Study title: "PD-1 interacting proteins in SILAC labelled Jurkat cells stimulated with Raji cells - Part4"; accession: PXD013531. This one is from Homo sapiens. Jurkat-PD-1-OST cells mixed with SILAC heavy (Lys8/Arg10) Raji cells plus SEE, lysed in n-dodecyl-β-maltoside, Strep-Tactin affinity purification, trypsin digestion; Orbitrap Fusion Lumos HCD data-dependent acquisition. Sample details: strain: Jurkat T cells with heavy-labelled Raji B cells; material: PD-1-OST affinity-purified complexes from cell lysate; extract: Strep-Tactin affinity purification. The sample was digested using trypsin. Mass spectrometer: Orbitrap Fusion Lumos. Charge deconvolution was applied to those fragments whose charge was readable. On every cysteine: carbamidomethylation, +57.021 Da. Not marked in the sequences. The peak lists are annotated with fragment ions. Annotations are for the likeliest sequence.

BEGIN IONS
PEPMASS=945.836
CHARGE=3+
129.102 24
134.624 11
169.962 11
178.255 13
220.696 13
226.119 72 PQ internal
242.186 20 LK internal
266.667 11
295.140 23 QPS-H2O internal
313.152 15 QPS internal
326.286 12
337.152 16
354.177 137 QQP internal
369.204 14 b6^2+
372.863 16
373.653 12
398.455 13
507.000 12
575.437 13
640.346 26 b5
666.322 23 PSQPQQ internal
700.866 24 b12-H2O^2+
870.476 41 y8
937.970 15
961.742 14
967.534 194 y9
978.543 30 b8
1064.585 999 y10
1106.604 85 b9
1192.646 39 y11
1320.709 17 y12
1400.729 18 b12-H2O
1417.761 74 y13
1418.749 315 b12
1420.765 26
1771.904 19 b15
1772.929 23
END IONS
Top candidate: [+42.0106]-MLKPQPLQQPSQPQQPPPTQQAVAR
Certainty: 0.90
Competing matches: n/a
Theoretical neutral mass: 2834.4861 Da
Share of listed intensity explained: 90%
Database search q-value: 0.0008
From protein: Ataxin-2-like protein (ATXN2L, Q8WWM7)
Residues: 1-25
Organism: Homo sapiens
Stretches of unproven order: M1-Q5, L7-Q8, P10-Q12, P18-R25